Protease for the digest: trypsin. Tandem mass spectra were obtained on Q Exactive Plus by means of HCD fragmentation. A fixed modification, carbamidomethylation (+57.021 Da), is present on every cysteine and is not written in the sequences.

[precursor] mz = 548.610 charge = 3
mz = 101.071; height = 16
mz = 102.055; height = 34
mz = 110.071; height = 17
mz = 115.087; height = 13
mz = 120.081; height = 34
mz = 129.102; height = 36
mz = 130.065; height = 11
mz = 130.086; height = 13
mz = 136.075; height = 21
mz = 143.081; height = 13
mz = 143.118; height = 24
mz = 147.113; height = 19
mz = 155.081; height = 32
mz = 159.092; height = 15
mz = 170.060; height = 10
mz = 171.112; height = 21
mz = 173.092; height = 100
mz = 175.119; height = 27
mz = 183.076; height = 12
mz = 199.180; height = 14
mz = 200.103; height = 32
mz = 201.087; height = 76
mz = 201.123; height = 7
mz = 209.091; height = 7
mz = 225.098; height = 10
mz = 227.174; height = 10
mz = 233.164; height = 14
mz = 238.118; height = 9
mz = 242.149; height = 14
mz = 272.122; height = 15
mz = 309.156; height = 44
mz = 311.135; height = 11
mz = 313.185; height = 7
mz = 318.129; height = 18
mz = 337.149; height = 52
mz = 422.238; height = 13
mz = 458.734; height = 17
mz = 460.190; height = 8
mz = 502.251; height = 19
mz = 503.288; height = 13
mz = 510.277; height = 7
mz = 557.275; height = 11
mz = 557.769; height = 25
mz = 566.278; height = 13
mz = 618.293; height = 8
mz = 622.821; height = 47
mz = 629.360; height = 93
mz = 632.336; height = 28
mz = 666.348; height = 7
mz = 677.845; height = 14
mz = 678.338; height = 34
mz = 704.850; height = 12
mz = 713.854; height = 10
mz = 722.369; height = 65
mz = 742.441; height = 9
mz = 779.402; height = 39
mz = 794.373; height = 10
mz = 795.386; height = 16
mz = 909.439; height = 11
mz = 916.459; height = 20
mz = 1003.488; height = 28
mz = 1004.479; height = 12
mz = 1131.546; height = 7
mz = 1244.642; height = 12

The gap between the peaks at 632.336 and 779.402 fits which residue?
For a gap of 147.066, the match is phenylalanine (F), with residue mass 147.068.

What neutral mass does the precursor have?
The calculation (m/z − 1.00728) × 3 returns 1642.808 Da.

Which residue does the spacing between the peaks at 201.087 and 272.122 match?
The spacing of 71.035 matches alanine (A), whose residue mass is 71.037.

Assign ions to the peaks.
- 101.071: immonium Q
- 102.055: immonium E
- 110.071: immonium H
- 120.081: immonium F
- 173.092: a(2)
- 175.119: y(1)
- 183.076: b(2)-H2O
- 200.103: internal AQ
- 201.087: b(2)
- 201.123: internal SI
- 225.098: internal SH
- 242.149: internal QL
- 272.122: b(3)
- 313.185: internal AQL
- 458.734: y(7)(2+)
- 502.251: y(8)(2+)
- 503.288: y(4)
- 557.275: y(9)-H2O(2+)
- 557.769: y(9)-NH3(2+)
- 566.278: y(9)(2+)
- 622.821: y(10)(2+)
- 632.336: y(5)
- 677.845: y(11)-H2O(2+)
- 678.338: y(11)-NH3(2+)
- 713.854: y(12)-NH3(2+)
- 722.369: y(12)(2+)
- 779.402: y(6)
- 916.459: y(7)
- 1003.488: y(8)
- 1131.546: y(9)
- 1244.642: y(10)

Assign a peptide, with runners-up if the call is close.
AEAQLQSHFESIQR
P(correct): 0.99
Lower-ranked matches: -

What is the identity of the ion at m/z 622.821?
The annotation at m/z 622.821 is y(10)(2+), which stands for the last 10 residues (LQSHFESIQR), charge 2+.

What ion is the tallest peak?
Assignment for m/z 173.092: a(2), i.e. the first 2 residues (AE), charge 1+, minus CO.